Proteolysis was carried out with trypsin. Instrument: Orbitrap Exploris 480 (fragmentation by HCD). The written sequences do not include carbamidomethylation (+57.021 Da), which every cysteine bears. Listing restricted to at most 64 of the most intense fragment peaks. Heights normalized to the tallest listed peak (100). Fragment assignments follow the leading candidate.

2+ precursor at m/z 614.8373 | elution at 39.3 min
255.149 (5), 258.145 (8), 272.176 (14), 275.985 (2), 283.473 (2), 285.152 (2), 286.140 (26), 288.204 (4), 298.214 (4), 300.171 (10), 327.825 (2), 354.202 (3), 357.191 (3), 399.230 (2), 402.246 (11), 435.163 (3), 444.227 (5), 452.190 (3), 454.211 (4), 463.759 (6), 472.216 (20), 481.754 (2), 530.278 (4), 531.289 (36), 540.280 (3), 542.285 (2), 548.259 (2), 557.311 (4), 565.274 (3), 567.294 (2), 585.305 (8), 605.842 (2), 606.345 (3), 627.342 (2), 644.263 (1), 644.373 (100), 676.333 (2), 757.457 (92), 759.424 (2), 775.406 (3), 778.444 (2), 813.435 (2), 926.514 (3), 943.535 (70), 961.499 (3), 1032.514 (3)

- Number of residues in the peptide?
  Number of residues: 10.

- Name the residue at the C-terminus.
  R, arginine.

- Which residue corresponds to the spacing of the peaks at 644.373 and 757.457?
  The peaks are 113.084 apart, matching leucine or isoleucine (L/I) with residue mass 113.084.

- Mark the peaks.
  y2 = 288.204, y3 = 402.246, y4 = 531.289, y5 = 644.373, y6 = 757.457, y7 = 943.535, b3 = 286.140, b4 = 472.216, b5 = 585.305, y5-NH3 = 627.342, y7-NH3 = 926.514, y7-NH3++ = 463.759, b4-H2O = 454.211, b5-H2O = 567.294, a3 = 258.145, a4 = 444.227, a5 = 557.311, int(LW-CO) = 272.176, int(LW) = 300.171, int(GLW) = 357.191

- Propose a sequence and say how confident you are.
  DGLWLLENLR
Certainty: high, 99%
Alternative assignments: none